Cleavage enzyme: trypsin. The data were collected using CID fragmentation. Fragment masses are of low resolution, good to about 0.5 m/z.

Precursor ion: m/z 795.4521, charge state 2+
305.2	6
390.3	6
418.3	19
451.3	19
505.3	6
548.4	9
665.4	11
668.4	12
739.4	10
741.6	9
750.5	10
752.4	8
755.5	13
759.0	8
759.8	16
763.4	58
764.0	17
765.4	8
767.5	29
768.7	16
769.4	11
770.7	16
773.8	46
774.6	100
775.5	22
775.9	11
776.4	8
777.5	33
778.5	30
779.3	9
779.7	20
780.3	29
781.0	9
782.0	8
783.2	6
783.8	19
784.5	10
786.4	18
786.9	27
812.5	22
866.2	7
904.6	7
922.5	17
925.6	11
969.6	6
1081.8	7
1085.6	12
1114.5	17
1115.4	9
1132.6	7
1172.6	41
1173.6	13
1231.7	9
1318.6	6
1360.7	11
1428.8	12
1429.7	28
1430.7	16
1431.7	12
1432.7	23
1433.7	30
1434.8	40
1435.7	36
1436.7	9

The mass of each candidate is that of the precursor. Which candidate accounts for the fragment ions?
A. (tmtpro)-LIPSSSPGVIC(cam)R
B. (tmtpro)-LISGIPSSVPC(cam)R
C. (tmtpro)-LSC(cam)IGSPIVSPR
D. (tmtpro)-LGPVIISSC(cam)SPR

(C)

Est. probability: 0.99
Peak identities: 390.3 (a1), 418.3 (b1), 505.3 (b2), 665.4 (b3), 668.4 (y6), 750.5 (a4), 755.5 (y7), 786.4 (prec-H2O 2+), 812.5 (y8), 904.6 (b6-H2O), 922.5 (b6), 925.6 (y9), 1085.6 (y10), 1132.6 (b8), 1172.6 (y11), 1173.6 (y11 iso1), 1231.7 (b9), 1318.6 (b10)